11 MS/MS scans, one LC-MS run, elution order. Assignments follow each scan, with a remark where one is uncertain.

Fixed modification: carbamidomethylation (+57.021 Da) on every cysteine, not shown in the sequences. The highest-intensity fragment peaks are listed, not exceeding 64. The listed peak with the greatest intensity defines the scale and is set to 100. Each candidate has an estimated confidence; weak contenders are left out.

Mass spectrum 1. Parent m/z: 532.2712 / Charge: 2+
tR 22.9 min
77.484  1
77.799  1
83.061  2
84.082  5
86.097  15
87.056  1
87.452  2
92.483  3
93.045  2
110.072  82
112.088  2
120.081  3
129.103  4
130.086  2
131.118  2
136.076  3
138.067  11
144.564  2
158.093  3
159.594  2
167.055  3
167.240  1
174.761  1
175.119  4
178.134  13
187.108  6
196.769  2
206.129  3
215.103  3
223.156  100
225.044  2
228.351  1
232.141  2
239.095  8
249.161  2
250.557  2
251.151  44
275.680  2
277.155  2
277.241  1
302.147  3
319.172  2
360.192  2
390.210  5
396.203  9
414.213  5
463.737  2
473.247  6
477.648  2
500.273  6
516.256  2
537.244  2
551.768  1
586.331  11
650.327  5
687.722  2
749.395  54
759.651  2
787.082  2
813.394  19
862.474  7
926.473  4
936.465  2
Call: HIYLM(+15.99)ASGR 0.99
Formula: C46H74N14O13S
Theoretical neutral mass: 1062.5280 Da
Mass error: -0.2 ppm
Peak identities:
imm(L/I)	86.10
imm(H)	110.07
imm(R-NH3)	112.09
imm(Y)	136.08
y1-NH3	158.09
y1	175.12
a2	223.16
y2	232.14
internal IY-CO	249.16
b2	251.15
internal IY	277.16
y3-NH3	302.15
y3	319.17
y4	390.21
b3-H2O	396.20
b3	414.21
y8²⁺	463.74
y5-CH4SO	473.25
precursor-CH4SO²⁺	500.27
y5	537.24
y6-CH4SO	586.33
y6	650.33
y7-CH4SO	749.40
y7	813.39
y8-CH4SO	862.47
y8	926.47

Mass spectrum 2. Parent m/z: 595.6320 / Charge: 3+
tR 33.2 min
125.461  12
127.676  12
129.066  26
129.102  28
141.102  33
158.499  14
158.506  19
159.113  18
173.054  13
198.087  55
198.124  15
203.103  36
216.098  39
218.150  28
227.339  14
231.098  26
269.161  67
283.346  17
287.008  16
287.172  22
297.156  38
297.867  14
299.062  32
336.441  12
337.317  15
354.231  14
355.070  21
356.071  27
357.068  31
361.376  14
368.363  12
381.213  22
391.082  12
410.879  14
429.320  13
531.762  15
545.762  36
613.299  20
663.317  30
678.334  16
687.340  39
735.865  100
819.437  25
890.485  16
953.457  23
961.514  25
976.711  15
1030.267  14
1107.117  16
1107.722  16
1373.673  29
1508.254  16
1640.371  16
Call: AGSVPPGTTEEQLHYAK 0.90
Formula: C78H121N21O27
Theoretical neutral mass: 1783.8741 Da
Mass error: +0.1 ppm
Peak identities:
b2	129.07
y1-H2O	129.10
b3-H2O	198.09
b3	216.10
y2	218.15
b4-H2O	297.16
y3	381.21
y12-H2O²⁺	678.33
y12²⁺	687.34
y13²⁺	735.87
y12	1373.67

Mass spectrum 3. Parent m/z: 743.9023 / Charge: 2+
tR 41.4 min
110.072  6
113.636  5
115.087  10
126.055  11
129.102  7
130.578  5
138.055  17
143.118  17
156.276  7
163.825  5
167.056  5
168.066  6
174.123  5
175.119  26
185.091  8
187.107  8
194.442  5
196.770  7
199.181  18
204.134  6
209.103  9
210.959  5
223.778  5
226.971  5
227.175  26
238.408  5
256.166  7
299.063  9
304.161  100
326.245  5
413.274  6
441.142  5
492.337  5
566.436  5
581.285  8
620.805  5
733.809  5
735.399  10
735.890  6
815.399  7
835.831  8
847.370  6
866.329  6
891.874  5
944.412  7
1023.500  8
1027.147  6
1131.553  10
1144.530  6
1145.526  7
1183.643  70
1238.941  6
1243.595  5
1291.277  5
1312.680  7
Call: LLVSLSQGNRDER 0.90
Formula: C61H107N21O22
Theoretical neutral mass: 1485.7900 Da
Mass error: +0.1 ppm
Peak identities:
y1	175.12
internal VS	187.11
a2	199.18
b2	227.18
y2	304.16
b3	326.25
b4	413.27
y10²⁺	581.29
y8-NH3	944.41
y10-NH3	1144.53
y10-NH3 isotope	1145.53
b11	1183.64
y11-NH3	1243.60
b12	1312.68

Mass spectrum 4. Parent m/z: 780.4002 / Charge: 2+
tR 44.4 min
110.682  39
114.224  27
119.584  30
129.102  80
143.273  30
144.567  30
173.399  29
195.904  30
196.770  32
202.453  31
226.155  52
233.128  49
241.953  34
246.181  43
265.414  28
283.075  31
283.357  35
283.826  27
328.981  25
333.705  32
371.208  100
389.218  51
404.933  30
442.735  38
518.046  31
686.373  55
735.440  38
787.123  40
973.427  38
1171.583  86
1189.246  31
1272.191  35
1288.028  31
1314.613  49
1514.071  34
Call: KPYPEDENLVEVK 0.90
Formula: C70H110N16O24
Theoretical neutral mass: 1558.7879 Da
Mass error: -1.3 ppm
Peak identities:
y1-H2O	129.10
b2	226.16
y2	246.18
b3-H2O	371.21
b3	389.22
b8	973.43
y10	1171.58
b11	1314.61

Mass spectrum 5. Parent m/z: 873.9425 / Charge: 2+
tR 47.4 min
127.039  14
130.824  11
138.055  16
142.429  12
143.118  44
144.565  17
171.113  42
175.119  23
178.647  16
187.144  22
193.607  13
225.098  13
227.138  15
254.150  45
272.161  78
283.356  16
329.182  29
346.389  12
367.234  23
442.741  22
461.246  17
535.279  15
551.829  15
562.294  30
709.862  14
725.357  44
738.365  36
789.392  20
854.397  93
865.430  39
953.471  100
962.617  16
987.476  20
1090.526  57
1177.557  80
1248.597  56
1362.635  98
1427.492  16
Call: GITINASHVEYTTANR 0.99
Formula: C74H119N23O26
Theoretical neutral mass: 1745.8697 Da
Mass error: +0.4 ppm
Peak identities:
a2	143.12
b2	171.11
y1	175.12
internal SH	225.10
b3-H2O	254.15
b3	272.16
internal TIN	329.18
b4-H2O	367.23
y4	461.25
y5	562.29
y6	725.36
y13²⁺	738.37
y7	854.40
precursor-NH3²⁺	865.43
y8	953.47
y9	1090.53
y10	1177.56
y11	1248.60
y12	1362.64

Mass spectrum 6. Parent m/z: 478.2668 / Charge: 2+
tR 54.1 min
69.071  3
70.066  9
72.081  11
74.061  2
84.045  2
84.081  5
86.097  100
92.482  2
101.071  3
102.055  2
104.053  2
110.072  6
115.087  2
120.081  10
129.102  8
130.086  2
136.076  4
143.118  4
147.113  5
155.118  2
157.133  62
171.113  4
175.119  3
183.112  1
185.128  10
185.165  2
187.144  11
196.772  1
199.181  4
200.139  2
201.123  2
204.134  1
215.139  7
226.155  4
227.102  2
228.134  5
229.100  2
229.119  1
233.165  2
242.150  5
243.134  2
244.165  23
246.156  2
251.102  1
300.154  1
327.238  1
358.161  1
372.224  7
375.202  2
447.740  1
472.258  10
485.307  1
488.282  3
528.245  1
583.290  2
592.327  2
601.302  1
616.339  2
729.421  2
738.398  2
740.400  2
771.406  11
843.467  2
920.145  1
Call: AIGLEPMPK 0.99
Formula: C43H74N10O12S
Theoretical neutral mass: 954.5208 Da
Mass error: -1.9 ppm
Peak identities:
imm(P)	70.07
imm(E-H2O)	84.05
imm(K-NH3)	84.08
imm(L/I)	86.10
imm(E)	102.06
imm(M)	104.05
y1-H2O	129.10
y1-NH3	130.09
internal IG-CO	143.12
y1	147.11
a2	157.13
internal IG	171.11
b2	185.13
internal LE-CO	215.14
y2-H2O	226.16
internal EP	227.10
internal PM	229.10
b3	242.15
internal LE	243.13
y2	244.17
internal GLE	300.15
y3	375.20
y4	472.26
y5-H2O	583.29
y5	601.30
y7	771.41
Likely co-fragmented peptide: INLQIEAR/2 at m/z 478.78, with y1 175.12, b2 228.13, y2 246.16, y4 488.28, y5 616.34, y6 729.42, y7 843.47

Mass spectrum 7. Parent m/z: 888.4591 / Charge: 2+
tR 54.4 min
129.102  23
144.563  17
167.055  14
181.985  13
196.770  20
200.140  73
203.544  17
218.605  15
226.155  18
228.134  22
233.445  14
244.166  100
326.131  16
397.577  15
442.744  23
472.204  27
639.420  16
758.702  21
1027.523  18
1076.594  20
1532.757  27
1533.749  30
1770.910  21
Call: NIEDLDNWHGKPIPK 0.90
Formula: C80H122N22O24
Theoretical neutral mass: 1774.9002 Da
Mass error: +1.9 ppm
Peak identities:
y1-H2O	129.10
a2	200.14
y2-H2O	226.16
b2	228.13
y2	244.17
b4	472.20
y6	639.42
y9	1076.59
b13	1532.76
b13 isotope	1533.75

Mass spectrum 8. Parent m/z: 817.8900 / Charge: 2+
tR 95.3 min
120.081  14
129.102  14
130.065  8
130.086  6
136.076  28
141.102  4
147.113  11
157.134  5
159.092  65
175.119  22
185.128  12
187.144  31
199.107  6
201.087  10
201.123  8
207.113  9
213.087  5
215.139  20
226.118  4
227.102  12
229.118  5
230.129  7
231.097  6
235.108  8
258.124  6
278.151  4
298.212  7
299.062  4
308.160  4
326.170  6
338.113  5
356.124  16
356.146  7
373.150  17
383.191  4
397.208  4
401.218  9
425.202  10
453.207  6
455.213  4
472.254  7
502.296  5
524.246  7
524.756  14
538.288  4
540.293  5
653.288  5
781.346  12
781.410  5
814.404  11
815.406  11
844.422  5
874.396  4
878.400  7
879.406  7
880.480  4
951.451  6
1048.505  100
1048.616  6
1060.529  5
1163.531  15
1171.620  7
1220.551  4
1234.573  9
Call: TLWADPGIQEAYDR 0.90
Formula: C73H107N19O24
Theoretical neutral mass: 1633.7736 Da
Mass error: -5.0 ppm
Peak identities:
imm(Y)	136.08
imm(W)	159.09
y1	175.12
a2	187.14
internal EA	201.09
internal AY-CO	207.11
internal DP	213.09
b2	215.14
internal WA-CO	230.13
internal AY	235.11
internal WA	258.12
internal WAD	373.15
internal DPGI	383.19
b3	401.22
y3	453.21
b4	472.25
y4	524.25
y9²⁺	524.76
y5	653.29
y6	781.35
y8	951.45
y9	1048.51
y10	1163.53
y11	1234.57

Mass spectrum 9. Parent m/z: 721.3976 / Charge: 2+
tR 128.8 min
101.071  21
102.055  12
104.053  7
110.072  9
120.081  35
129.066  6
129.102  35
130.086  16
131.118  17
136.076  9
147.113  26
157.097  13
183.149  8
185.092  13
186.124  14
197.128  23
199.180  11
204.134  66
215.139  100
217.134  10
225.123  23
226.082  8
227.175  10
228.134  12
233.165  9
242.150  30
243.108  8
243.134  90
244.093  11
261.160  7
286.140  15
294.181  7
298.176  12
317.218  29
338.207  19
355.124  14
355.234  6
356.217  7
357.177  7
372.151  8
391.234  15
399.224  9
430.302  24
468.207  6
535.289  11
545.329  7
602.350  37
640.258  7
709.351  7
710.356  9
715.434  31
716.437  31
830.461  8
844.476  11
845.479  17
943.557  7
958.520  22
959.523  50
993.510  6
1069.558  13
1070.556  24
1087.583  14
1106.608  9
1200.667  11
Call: ELLQNELGDLLGK 0.99
Formula: C63H108N16O22
Theoretical neutral mass: 1440.7824 Da
Mass error: -1.2 ppm
Peak identities:
imm(Q)	101.07
a1	102.06
y1-H2O	129.10
y1-NH3	130.09
y1	147.11
y2-H2O	186.12
internal LL-CO	199.18
y2	204.13
a2	215.14
b2-H2O	225.12
internal NE-H2O	226.08
internal LL	227.18
internal LQ	242.15
internal QN	243.11
b2	243.13
internal NE	244.09
internal LGD	286.14
y3	317.22
b3-H2O	338.21
internal LLQ	355.23
b3	356.22
internal NEL	357.18
internal QNE	372.15
internal LGDL	399.22
y4	430.30
y5	545.33
y6	602.35
b6-H2O	709.35
y7	715.43
y8	844.48
y9	958.52
y10-NH3	1069.56

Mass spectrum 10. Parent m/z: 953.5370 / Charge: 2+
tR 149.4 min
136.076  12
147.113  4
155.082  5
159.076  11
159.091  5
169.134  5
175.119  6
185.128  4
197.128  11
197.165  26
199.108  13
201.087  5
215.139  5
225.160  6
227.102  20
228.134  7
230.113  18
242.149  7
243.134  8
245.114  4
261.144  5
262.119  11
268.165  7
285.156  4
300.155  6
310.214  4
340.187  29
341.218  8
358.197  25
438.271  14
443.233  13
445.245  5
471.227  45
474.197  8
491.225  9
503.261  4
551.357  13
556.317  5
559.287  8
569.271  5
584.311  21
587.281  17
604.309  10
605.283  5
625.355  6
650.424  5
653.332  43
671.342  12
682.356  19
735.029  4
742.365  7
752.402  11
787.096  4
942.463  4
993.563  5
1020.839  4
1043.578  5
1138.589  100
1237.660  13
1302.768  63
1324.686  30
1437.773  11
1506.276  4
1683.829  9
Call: TGAFNIPVIQIVYETLK 0.90
Formula: C90H144N20O25
Theoretical neutral mass: 1905.0612 Da
Mass error: -0.9 ppm
Peak identities:
imm(Y)	136.08
y1	147.11
b2	159.08
b3	230.11
b5-NH3	474.20
b5	491.23
b6-NH3	587.28
b6	604.31
y8	993.56
y11	1302.77

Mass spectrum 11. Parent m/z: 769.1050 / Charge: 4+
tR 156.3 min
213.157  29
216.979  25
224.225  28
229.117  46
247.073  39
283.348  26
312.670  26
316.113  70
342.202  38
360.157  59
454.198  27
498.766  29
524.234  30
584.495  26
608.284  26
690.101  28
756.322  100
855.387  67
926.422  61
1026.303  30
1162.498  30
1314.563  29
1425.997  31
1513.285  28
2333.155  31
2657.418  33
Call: MDLIDLEDETIDAEVMNSLAVTMDDFK 0.60
Peak identities:
b2	247.07
internal DAE	316.11
internal DLI	342.20
b3	360.16
y4	524.23
y6	756.32
y7	855.39
y8	926.42

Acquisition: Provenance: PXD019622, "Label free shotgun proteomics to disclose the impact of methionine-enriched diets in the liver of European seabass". The sample was taken from Dicentrarchus labrax. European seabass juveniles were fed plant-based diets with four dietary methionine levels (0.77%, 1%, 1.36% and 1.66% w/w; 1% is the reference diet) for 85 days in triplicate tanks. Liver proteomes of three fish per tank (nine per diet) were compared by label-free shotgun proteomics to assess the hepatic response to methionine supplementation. Sample conditions: material: liver; time: 85 days of feeding. Peptides were generated by digestion with trypsin. Instrument of acquisition: Q Exactive.